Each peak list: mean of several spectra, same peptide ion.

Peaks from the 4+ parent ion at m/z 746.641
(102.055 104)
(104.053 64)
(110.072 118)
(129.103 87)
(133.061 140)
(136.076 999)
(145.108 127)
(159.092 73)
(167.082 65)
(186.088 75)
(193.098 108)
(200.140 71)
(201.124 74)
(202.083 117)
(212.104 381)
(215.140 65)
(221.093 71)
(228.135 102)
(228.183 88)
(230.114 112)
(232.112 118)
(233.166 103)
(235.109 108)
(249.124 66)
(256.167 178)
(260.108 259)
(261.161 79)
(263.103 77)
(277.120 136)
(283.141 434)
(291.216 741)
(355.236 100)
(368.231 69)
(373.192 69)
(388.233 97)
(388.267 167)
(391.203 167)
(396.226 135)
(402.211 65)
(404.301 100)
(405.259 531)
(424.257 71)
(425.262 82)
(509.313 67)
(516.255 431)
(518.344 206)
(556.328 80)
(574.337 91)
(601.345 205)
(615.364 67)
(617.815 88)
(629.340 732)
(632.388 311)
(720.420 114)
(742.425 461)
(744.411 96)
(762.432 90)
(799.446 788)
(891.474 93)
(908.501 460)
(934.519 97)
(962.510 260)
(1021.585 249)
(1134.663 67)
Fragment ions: 291.216 y1 +K[+144.1021] | 405.259 y2 +N | 518.344 y3 +L | 632.388 y4 +N | 908.501 y6 +FE | 1021.585 y7 +L | 1134.663 y8 +L | 402.211 b2 +[+144.1021]-EQ | 516.255 b3 +N | 629.340 b4 +L | 742.425 b5 +L | 799.446 b6 +G | 962.510 b7 +Y | 388.233 y2-NH3 | 615.364 y4-NH3 | 891.474 y6-NH3 | 601.345 a4 | 934.519 a7 | 186.088 AN internal | 193.098 GY-CO internal | 200.140 NL-CO internal | 202.083 NS internal | 212.104 PN internal | 221.093 GY internal | 228.135 NL internal | 233.166 LF-CO internal | 235.109 YA internal | 249.124 FE-CO internal | 261.161 LF internal | 263.103 FD internal | 277.120 FE internal | 283.141 APN internal | 396.226 PNAL internal | 509.313 PNALL internal | 102.055 immonium E | 136.076 immonium Y | 145.108 whole tag
Best hit: [+144.1021]-EQNLLGYANSFDAPNALLFENLNK[+144.1021] (high, 99%)
Formula: C129[13C]6H207N33[15N]2O41
Intensity explained: 77%
Backbone bonds with an ion: 13 of 23
Residues the ladder does not order: E1-Q2, A8-A16, F19-E20

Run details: The analysed material came from Plasmodium falciparum. Fragmentation method: HCD.